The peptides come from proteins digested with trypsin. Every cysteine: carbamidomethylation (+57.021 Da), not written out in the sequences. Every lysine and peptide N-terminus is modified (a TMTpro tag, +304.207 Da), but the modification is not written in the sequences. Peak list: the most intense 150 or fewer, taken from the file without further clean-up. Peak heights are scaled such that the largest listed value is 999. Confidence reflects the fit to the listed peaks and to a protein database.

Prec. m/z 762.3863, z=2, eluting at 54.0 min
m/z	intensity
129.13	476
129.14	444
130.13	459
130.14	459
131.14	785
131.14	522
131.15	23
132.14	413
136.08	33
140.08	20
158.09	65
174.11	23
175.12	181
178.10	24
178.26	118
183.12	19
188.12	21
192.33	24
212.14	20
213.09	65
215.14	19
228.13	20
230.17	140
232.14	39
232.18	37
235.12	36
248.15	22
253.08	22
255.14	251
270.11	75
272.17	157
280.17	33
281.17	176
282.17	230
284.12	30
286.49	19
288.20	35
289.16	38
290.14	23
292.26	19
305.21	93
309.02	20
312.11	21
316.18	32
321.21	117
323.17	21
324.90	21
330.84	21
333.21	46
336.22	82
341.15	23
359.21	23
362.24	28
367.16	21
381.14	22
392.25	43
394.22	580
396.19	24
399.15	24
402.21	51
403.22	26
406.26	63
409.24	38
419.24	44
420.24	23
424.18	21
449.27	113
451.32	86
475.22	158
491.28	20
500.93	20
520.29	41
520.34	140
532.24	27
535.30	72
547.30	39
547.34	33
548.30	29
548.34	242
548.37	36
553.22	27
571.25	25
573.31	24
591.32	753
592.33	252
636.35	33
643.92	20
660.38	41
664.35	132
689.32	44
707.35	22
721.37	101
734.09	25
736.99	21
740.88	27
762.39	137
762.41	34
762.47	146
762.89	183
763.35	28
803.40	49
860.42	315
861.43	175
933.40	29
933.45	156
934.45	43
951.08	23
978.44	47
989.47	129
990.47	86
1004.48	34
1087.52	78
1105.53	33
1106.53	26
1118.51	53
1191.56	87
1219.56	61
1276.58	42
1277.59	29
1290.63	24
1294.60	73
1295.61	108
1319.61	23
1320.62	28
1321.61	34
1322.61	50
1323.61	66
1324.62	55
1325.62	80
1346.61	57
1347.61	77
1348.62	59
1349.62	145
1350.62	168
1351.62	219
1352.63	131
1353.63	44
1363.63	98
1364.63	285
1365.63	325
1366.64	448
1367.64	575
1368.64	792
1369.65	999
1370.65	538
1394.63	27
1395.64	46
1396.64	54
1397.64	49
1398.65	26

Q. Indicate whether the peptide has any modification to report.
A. Modifications to report: none.

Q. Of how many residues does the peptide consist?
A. Its length is 11 residues.

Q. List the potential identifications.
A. TEEGPDATFPR, 99%

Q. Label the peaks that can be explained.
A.
129.13 → reporter ion
129.14 → reporter ion
130.13 → reporter ion
130.14 → reporter ion
131.14 → reporter ion
131.14 → reporter ion
131.15 → reporter ion
132.14 → reporter ion
158.09 → y1-NH3
175.12 → y1
255.14 → y2-NH3
270.11 → internal GPD
272.17 → y2
284.12 → internal EGP
305.21 → cleaved tag
341.15 → internal GPDA
399.15 → internal EGPD
406.26 → b1
419.24 → y3
420.24 → y3 iso1
520.29 → y4
532.24 → internal PDATF
535.30 → b2
573.31 → y5-H2O
591.32 → y5
592.33 → y5 iso1
636.35 → a3
664.35 → b3
689.32 → y6-NH3
721.37 → b4
762.39 → p^2+
762.89 → p^2+ iso1
803.40 → y7
860.42 → y8
861.43 → y8 iso1
933.45 → b6
934.45 → b6 iso1
989.47 → y9
990.47 → y9 iso1
1004.48 → b7
1087.52 → b8-H2O
1105.53 → b8
1106.53 → b8 iso1
1118.51 → y10

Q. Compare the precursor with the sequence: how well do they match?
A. Theory gives m/z 762.3867; the error is then -0.5 ppm.

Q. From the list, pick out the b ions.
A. b1, b2, b3, b4, b6, b7 and b8.

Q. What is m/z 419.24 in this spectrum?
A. mz=419.24; ion=y3; description=the last 3 residues (FPR), charge 1+

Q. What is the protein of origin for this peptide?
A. Isoform 2C2A of Collagen alpha-2(VI) chain (COL6A2, P12110-2), residues 836 to 846.